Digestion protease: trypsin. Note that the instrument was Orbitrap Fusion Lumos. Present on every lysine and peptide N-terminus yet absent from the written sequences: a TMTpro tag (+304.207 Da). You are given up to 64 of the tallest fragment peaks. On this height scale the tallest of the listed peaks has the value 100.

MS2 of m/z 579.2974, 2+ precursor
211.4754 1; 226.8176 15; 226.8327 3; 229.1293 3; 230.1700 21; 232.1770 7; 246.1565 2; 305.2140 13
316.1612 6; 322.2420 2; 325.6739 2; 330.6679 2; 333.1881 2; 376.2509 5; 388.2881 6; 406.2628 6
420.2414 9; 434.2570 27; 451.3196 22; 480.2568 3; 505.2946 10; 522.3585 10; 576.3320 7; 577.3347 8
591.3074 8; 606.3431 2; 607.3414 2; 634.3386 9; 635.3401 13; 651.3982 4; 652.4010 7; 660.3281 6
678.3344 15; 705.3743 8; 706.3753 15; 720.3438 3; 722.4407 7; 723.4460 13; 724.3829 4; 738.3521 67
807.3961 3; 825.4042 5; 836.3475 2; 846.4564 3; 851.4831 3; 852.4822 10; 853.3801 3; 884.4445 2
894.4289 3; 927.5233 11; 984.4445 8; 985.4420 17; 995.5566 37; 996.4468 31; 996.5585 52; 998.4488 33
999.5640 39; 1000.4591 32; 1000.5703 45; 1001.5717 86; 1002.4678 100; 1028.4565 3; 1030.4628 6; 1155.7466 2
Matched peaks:
  246.16 y2
  333.19 y3
  480.26 y4
  738.35 y7
  420.24 b1
  591.31 b3
  678.33 b4
  825.40 b5
  229.13 y2-NH3
  316.16 y3-NH3
  720.34 y7-H2O
  660.33 b4-H2O
  807.40 b5-H2O
  894.43 b6-H2O
  305.21 tag ion
Best candidate: DGNSFSAR (prob. 90%)
Chemical formula: C42[13C]7H77N13[15N]2O17; Calculated monoisotopic mass: 1156.5797 Da; Mass error: +0.4 ppm; Stretches of unproven order: G2-N3, A7-R8